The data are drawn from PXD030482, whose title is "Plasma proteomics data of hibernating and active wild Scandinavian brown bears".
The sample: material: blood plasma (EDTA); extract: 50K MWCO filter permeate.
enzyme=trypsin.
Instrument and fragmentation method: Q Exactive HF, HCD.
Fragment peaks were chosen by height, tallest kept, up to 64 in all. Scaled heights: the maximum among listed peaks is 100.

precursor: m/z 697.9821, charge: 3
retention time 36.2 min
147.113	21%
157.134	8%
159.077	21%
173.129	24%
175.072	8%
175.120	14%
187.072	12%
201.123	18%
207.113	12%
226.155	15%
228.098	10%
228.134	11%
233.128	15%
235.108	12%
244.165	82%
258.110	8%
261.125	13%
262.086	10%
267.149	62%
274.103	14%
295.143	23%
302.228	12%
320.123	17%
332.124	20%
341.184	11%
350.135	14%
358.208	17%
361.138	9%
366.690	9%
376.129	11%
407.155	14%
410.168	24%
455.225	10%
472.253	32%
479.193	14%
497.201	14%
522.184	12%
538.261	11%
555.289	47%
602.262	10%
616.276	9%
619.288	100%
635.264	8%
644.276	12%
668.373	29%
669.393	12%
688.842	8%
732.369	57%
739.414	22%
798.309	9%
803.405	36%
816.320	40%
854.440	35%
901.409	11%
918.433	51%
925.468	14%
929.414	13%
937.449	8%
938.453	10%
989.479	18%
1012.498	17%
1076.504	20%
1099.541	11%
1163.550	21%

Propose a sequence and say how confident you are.
FFDSFGDLSSADAIM[Oxidation]NNPK 0.99

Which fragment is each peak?
147.11 (y1) | 159.08 (int(SA)) | 173.13 (int(LS-28)) | 175.07 (int(SS)) | 187.07 (int(AD)) | 201.12 (int(LS)) | 207.11 (int(SF-28)) | 226.16 (y2-18) | 235.11 (int(SF)) | 244.17 (y2) | 258.11 (int(ADA)) | 261.13 (int(IM[Oxidation])) | 262.09 (int(M[Oxidation]N)) | 267.15 (a2) | 274.10 (int(SAD)) | 295.14 (b2) | 320.12 (int(FGD)) | 332.12 (int(FDS-18)) | 341.18 (y3-17) | 350.14 (int(FDS)) | 358.21 (y3) | 361.14 (int(SSAD)) | 366.69 (y6^2+) | 376.13 (int(M[Oxidation]NN)) | 407.16 (int(DSFG)) | 410.17 (b3) | 455.23 (y4-17) | 472.25 (y4) | 479.19 (b4-18) | 497.20 (b4) | 555.29 (y5-64) | 602.26 (y5-17) | 616.28 (a5) | 619.29 (y5) | 644.28 (b5) | 668.37 (y6-64) | 732.37 (y6) | 739.41 (y7-64) | 798.31 (b7-18) | 803.41 (y7) | 816.32 (b7) | 854.44 (y8-64) | 901.41 (y8-17) | 918.43 (y8) | 925.47 (y9-64) | 929.41 (b8) | 989.48 (y9) | 1076.50 (y10) | 1099.54 (y11-64) | 1163.55 (y11)